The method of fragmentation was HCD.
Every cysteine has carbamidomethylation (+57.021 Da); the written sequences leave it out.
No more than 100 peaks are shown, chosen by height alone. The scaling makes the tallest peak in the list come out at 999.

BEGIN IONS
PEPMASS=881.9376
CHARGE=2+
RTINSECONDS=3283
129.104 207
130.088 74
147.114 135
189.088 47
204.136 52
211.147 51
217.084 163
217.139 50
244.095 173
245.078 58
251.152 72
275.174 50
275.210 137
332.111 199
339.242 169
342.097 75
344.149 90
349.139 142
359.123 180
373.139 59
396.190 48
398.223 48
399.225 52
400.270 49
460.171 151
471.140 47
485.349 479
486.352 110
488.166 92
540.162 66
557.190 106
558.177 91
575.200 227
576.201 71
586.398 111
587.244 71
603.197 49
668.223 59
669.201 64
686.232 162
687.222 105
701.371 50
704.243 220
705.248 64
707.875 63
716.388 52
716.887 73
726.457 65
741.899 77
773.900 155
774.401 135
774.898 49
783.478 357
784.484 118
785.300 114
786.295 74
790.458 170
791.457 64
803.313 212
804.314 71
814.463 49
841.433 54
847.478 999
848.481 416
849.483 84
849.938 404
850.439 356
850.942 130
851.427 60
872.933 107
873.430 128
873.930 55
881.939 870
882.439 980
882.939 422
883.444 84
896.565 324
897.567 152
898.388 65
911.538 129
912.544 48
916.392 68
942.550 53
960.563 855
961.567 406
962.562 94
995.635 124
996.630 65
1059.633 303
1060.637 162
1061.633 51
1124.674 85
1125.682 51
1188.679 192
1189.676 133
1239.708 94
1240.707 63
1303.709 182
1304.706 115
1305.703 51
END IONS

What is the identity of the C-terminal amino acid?
K, lysine.

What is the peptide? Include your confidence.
{"TDDQDEVLGGM(ox)TPLKK": 0.99}

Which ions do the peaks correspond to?
847.48 → y8
882.44 → p(2+) M+1
881.94 → p(2+)
960.56 → y9
485.35 → y4
882.94 → p(2+) M+2
848.48 → y8 M+1
961.57 → y9 M+1
849.94 → p-CH4SO(2+)
783.48 → y8-CH4SO
850.44 → p-CH4SO(2+) M+1
896.57 → y9-CH4SO
1059.63 → y10
575.20 → b5
704.24 → b6
803.31 → b7
129.10 → y1-H2O
332.11 → b3
1188.68 → y11
1303.71 → y12
359.12 → DDQ internal
244.10 → DQ internal
790.46 → y7
339.24 → PLK internal
217.08 → b2
686.23 → b6-H2O
1060.64 → y10 M+1
773.90 → y14(2+)
897.57 → y9-CH4SO M+1
460.17 → b4
275.21 → y2
774.40 → y14(2+) M+1
147.11 → y1
1189.68 → y11 M+1
850.94 → p-CH4SO(2+) M+2
873.43 → p-NH3(2+)
995.64 → y10-CH4SO
784.48 → y8-CH4SO M+1
1304.71 → y12 M+1
785.30 → b7-H2O
586.40 → y5
486.35 → y4 M+1
872.93 → p-H2O(2+)
557.19 → b5-H2O
687.22 → b6-NH3
1239.71 → y12-CH4SO
962.56 → y9 M+2
488.17 → DQDE internal
558.18 → b5-NH3
344.15 → DEV internal
1124.67 → y11-CH4SO
849.48 → y8 M+2
883.44 → p(2+) M+3
741.90 → y14-CH4SO(2+)
130.09 → y1-NH3
716.89 → y13(2+) M+1
804.31 → b7 M+1
576.20 → b5 M+1
916.39 → b8
996.63 → y10-CH4SO M+1
726.46 → y7-CH4SO
898.39 → b8-H2O
705.25 → b6 M+1
791.46 → y7 M+1
1240.71 → y12-CH4SO M+1
707.88 → y13-NH3(2+)
373.14 → QDE internal
245.08 → DE internal
873.93 → p-NH3(2+) M+1
942.55 → y9-H2O
716.39 → y13(2+)
399.23 → EVLG internal
211.15 → PL internal
1061.63 → y10 M+2
1305.70 → y12 M+2
1125.68 → y11-CH4SO M+1
774.90 → y14(2+) M+2
189.09 → a2